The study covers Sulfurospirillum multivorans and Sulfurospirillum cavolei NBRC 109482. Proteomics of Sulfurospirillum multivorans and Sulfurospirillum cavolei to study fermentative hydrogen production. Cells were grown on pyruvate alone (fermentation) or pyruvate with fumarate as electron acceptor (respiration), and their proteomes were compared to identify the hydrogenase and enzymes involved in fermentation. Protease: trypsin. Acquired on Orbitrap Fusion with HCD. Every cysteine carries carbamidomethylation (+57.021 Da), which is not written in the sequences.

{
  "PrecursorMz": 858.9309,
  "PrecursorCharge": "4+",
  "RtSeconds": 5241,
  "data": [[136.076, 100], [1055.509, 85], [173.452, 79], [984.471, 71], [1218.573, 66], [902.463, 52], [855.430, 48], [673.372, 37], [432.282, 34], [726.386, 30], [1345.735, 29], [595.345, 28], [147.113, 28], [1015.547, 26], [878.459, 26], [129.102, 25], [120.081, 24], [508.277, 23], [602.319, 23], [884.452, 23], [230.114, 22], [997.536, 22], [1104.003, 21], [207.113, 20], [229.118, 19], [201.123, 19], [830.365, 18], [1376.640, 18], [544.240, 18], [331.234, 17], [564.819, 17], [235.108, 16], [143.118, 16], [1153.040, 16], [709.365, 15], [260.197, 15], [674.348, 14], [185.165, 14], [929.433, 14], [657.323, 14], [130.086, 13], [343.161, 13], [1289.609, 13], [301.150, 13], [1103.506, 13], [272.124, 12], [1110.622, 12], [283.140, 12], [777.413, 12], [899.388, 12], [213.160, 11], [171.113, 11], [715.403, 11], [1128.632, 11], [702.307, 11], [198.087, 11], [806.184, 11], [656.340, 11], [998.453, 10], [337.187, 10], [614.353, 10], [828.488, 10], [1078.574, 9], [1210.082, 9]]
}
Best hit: QTAPYLLDIIVSNGKDEAQSAYAEEMYTALK (confidence 99%)
Modifications: none
Formula: C152H238N36O52S
Calculated monoisotopic mass: 3431.6807 Da
Intensity explained: 70%
Protein match: Proline--tRNA ligase (proS, A0AA86ALQ0)
Stretches of unproven order: Q1-T2, P4-L6, L7-D8, S12-Q19
Annotated peaks:
m/z 129.10: y1-H2O
m/z 130.09: y1-NH3
m/z 136.08: Imm-Y
m/z 147.11: y1
m/z 185.17: internal IV-CO
m/z 201.12: internal LD-CO
m/z 207.11: internal AY-CO
m/z 213.16: internal IV
m/z 229.12: internal LD
m/z 230.11: b2
m/z 235.11: internal AY
m/z 260.20: y2
m/z 283.14: b3-H2O
m/z 301.15: b3
m/z 331.23: y3
m/z 432.28: y4
m/z 544.24: b5-NH3
m/z 595.35: y5
m/z 602.32: internal PYLLD
m/z 656.34: b6-H2O
m/z 657.32: b6-NH3
m/z 674.35: b6
m/z 709.37: y6-NH3
m/z 715.40: internal PYLLDI
m/z 726.39: y6
m/z 855.43: y7
m/z 884.45: b8-H2O
m/z 902.46: b8
m/z 984.47: y8
m/z 997.54: b9-H2O
m/z 1015.55: b9
m/z 1055.51: y9
m/z 1103.51: y20++
m/z 1104.00: y20++ 13C
m/z 1110.62: b10-H2O
m/z 1128.63: b10
m/z 1153.04: y21++
m/z 1218.57: y10
m/z 1289.61: y11
m/z 1376.64: y12